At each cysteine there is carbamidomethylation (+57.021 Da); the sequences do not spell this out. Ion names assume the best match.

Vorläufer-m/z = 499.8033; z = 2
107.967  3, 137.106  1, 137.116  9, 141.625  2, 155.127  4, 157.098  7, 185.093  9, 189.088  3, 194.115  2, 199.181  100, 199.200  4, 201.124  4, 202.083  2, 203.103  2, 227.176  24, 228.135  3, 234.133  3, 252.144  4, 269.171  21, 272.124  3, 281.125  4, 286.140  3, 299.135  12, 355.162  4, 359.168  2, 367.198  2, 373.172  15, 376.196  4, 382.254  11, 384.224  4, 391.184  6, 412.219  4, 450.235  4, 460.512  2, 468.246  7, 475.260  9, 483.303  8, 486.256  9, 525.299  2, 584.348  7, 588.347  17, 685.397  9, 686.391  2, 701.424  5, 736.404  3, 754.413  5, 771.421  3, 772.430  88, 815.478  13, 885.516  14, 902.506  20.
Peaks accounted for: 137.116 y(1)-H2O | 155.127 y(1) | 185.093 TT-H2O internal | 189.088 ST internal | 199.181 a(2) | 201.124 IS internal | 203.103 TT internal | 227.176 b(2) | 228.135 LN internal | 252.144 y(2)-NH3 | 269.171 y(2) | 382.254 y(3) | 391.184 STTT internal | 483.303 y(4) | 584.348 y(5) | 685.397 y(6) | 754.413 y(7)-H2O | 772.430 y(7) | 885.516 y(8)
Peptide: IISTTTLNK[Label:13C(6)15N(2)], very strong
Mods: a heavy SILAC label on K9
Elemental formula: C37[13C]6H79N9[15N]2O15
Error: +2.1 ppm
Matched intensity: 65%
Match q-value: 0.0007
From protein: Keratin, type II cytoskeletal 4 (KRT4, P19013)
Species: Homo sapiens

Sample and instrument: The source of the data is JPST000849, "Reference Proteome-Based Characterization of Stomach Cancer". The sample material stems from Homo sapiens. Conditions of this sample: strain: SNU-5; material: cells; health: stomach cancer; fraction: fraction 7. The digesting enzyme was trypsin. Measured on Q Exactive (HCD).